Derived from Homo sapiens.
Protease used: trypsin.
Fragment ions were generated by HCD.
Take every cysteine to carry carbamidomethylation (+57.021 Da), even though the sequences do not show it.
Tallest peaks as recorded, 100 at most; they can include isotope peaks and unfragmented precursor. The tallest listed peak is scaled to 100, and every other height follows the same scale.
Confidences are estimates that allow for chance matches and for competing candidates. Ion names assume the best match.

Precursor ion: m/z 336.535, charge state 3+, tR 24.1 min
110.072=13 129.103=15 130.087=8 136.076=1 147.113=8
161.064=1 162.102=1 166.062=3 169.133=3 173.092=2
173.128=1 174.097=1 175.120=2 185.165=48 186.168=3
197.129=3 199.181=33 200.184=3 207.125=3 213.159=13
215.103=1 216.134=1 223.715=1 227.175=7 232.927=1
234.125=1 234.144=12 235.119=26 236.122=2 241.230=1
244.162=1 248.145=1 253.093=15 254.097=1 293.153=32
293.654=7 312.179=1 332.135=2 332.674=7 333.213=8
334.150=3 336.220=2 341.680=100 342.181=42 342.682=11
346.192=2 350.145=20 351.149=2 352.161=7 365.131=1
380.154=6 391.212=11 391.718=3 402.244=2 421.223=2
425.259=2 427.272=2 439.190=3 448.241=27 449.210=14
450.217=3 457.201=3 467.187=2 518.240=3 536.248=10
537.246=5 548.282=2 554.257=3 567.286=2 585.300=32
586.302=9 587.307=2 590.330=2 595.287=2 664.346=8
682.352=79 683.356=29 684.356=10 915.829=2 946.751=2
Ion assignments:
- 341.680: y6^2+
- 682.352: y6
- 185.165: int(IV-CO)
- 342.181: y6^2+ isotope
- 199.181: a2
- 585.300: y5
- 293.153: y5^2+
- 683.356: y6 isotope
- 448.241: y4
- 235.119: int(PH)
- 350.145: int(PHN[Deamidated])
- 253.093: int(HN[Deamidated])
- 129.103: y1-H2O
- 213.159: int(IV)
- 110.072: immonium H
- 234.144: y2
- 342.682: y6^2+ 2nd isotope
- 391.212: y7^2+
- 536.248: int(PHN[Deamidated]VS)
- 684.356: y6 2nd isotope
- 586.302: y5 isotope
- 147.113: y1
- 664.346: y6-H2O
- 130.087: y1-NH3
- 333.213: y3
- 352.161: int(HN[Deamidated]V)
- 332.674: y6-H2O^2+
- 227.175: b2
- 293.654: y5^2+ isotope
- 537.246: int(PHN[Deamidated]VS) isotope
- 197.129: int(VP)
- 186.168: int(IV-CO) isotope
- 200.184: a2 isotope
- 169.133: int(VP-CO)
- 207.125: int(PH-CO)
- 567.286: y5-H2O
- 587.307: y5 2nd isotope
- 236.122: int(PH) isotope
- 351.149: int(PHN[Deamidated]) isotope
- 216.134: y2-H2O
- 254.097: int(HN[Deamidated]) isotope
- 215.103: int(N[Deamidated]V)
Potential peptides:
1) IIVPHN[Deamidated]VSK: secure, 99%
Calculated monoisotopic mass: 1006.5811 Da
Matched intensity: 89%
Precursor neutral mass: 1006.583 Da
Order not fixed by the main ion series: none